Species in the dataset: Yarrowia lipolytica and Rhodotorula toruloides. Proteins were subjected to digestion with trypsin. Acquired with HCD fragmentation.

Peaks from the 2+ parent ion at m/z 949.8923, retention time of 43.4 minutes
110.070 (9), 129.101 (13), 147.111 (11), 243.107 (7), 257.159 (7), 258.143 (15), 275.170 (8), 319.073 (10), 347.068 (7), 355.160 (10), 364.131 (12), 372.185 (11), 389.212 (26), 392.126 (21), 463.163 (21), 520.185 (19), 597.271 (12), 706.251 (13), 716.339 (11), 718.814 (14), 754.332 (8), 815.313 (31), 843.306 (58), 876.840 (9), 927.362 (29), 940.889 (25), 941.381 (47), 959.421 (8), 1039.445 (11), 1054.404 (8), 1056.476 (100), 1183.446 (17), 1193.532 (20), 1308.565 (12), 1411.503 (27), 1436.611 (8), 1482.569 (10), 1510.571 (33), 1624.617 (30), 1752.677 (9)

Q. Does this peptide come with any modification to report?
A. Yes. Mods: N-ethylmaleimide on C1 and N-ethylmaleimide on C11.

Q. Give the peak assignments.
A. y1 (147.111); y2 (275.170); y3 (389.212); y5 (716.339); y7 (959.421); y8 (1056.476); y9 (1193.532); y9++ (597.271); y10 (1308.565); y12 (1436.611); y12++ (718.814); y13++ (754.332); b2 (392.126); b3 (463.163); b4 (520.185); b6 (706.251); b7 (843.306); b9 (1054.404); b10 (1183.446); b11 (1411.503); b12 (1510.571); b13 (1624.617); b14 (1752.677); b14++ (876.840); y1-H2O (129.101); y2-H2O (257.159); y2-NH3 (258.143); y3-NH3 (372.185); y8-NH3 (1039.445); a2 (364.131); a7 (815.313); a12 (1482.569); precursor-H2O++ (940.889); precursor-NH3++ (941.381); int(NQ) (243.107); imm H (110.070)

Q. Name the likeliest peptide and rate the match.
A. C[Nethylmaleimide]YAGADHPNEC[Nethylmaleimide]VNQK (confidence 99%)

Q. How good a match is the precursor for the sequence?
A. Theory gives m/z 949.8934; the error is then -1.2 ppm.